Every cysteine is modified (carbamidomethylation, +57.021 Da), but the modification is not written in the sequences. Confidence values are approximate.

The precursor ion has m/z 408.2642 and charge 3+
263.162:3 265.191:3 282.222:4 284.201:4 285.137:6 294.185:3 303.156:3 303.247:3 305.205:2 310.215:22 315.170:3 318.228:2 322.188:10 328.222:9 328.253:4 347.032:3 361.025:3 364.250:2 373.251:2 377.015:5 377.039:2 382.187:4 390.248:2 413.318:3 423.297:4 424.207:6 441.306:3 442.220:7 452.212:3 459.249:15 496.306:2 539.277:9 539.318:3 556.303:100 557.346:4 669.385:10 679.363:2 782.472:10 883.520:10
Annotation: 322.188 -> y(2) | 459.249 -> y(3) | 556.303 -> y(4) | 669.385 -> y(5) | 782.472 -> y(6) | 883.520 -> y(7) | 441.306 -> b(4) | 442.220 -> y(3)-NH3 | 539.277 -> y(4)-NH3 | 423.297 -> b(4)-H2O | 413.318 -> a(4) | 285.137 -> int. HF | 382.187 -> int. PHF
Best candidate: ILLTLIPHFR
Match probability: 99%
Competing matches: none found
Elemental formula: C60H99N15O12
Calculated monoisotopic mass: 1221.7598 Da
Mass error: +9.0 ppm
Matched intensity: 65%
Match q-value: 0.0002
Observed mass: 1221.771 Da

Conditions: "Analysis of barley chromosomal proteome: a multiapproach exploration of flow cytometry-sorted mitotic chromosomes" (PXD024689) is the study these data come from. The analysed material came from Hordeum vulgare. The sample: strain: Morex. Digest: trypsin. Instrument = maXis.